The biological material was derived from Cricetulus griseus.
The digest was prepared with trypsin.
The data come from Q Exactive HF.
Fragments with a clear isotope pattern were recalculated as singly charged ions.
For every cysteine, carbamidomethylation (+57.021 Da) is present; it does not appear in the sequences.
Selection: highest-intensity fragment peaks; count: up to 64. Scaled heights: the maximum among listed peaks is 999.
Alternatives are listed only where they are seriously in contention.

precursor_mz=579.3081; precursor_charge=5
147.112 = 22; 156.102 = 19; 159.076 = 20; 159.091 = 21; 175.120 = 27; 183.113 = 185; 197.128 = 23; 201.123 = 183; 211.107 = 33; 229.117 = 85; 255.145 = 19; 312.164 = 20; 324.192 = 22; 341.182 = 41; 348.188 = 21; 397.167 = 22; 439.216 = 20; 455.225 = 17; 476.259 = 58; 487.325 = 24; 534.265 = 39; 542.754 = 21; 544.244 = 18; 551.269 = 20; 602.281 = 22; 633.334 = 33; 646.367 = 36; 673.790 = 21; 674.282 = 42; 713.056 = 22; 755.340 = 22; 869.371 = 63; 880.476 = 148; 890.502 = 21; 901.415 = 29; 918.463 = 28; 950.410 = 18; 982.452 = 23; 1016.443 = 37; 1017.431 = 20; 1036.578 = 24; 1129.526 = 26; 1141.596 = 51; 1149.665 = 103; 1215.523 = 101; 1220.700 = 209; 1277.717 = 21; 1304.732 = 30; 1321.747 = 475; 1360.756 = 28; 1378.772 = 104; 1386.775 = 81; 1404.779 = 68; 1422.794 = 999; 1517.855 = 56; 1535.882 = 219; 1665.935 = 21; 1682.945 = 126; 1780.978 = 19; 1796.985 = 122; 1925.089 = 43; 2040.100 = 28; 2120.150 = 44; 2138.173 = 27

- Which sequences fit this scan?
    EVLDANNPDKNFLTTAIRPHGIFGPR - 99%

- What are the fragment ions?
  y1 175.120 | a2 201.123 | b2-H2O 211.107 | b2 229.117 | y2-NH3 255.145 | y3-NH3 312.164 | b3-H2O 324.192 | int. PDK 341.182 | b4-H2O 439.216 | int. NPDK 455.225 | y4 476.259 | y6 646.367 | y19+++ 713.056 | y8 880.476 | b9-H2O 950.410 | y9 1036.578 | y10 1149.665 | y11 1220.700 | y12-NH3 1304.732 | y12 1321.747 | y13-H2O 1404.779 | y13 1422.794 | y14-H2O 1517.855 | y14 1535.882 | y15-NH3 1665.935 | y15 1682.945 | y16 1796.985 | y17 1925.089 | y18 2040.100 | y19-NH3 2120.150